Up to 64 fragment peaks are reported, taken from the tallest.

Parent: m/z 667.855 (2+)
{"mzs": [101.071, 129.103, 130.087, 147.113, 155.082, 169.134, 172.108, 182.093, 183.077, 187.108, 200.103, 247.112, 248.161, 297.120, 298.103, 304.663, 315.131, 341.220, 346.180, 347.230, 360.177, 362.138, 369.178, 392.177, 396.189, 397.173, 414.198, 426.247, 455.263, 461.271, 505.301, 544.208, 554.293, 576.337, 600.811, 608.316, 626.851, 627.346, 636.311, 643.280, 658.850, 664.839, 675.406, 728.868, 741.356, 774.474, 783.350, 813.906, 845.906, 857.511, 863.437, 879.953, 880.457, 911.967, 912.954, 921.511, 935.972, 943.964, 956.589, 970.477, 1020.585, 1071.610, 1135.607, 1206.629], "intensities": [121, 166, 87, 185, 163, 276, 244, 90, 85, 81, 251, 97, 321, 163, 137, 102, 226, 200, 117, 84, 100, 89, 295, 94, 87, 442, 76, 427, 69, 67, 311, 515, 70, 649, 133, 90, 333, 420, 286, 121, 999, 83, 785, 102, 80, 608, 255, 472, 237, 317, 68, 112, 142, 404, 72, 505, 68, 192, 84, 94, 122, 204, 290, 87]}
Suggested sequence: QADVM[+15.9949]VVAGTVTK
Confidence in the match: near certain, 99%
Modifications: oxidation on M5
Formula: C56H99N15O20S
Calculated mass: 1333.6912 Da
Matched intensity: 61%
Backbone bonds with an ion: 10 of 12
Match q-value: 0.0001
Precursor neutral mass: 1333.695 Da
Residues the ladder does not order: Q1-A2, G9-T10
Peak assignments:
  101.071 a1
  129.103 y1-H2O
  130.087 y1-NH3
  147.113 y1
  172.108 a2
  182.093 b2-H2O
  183.077 b2-NH3
  200.103 b2
  247.112 internal VM[+15.9949]
  248.161 y2
  297.120 b3-H2O
  298.103 b3-NH3
  315.131 b3
  346.180 internal VM[+15.9949]V
  347.230 y3
  362.138 internal DVM[+15.9949]
  396.189 b4-H2O
  397.173 b4-NH3
  414.198 b4
  505.301 y5
  544.208 b5-NH3
  576.337 y6
  643.280 b6-NH3
  658.850 parent-H2O²⁺
  675.406 y7
  741.356 b7-H2O
  774.474 y8
  857.511 y9-CH4SO
  921.511 y9
  970.477 b10-H2O
  1020.585 y10
  1071.610 y11-CH4SO
  1135.607 y11

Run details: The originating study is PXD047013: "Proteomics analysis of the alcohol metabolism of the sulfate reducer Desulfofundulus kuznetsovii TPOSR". In terms of species, the sample is from Desulfofundulus sp. TPOSR. Experimental condition: strain: TPOSR (DSM 110707); genome: GCF_011393055.1; material: cells; treatment: lactate (20 mM) as electron donor; time: mid-exponential phase. The digestion used trypsin. MS instrument: Orbitrap Exploris 480 | fragmentation: HCD.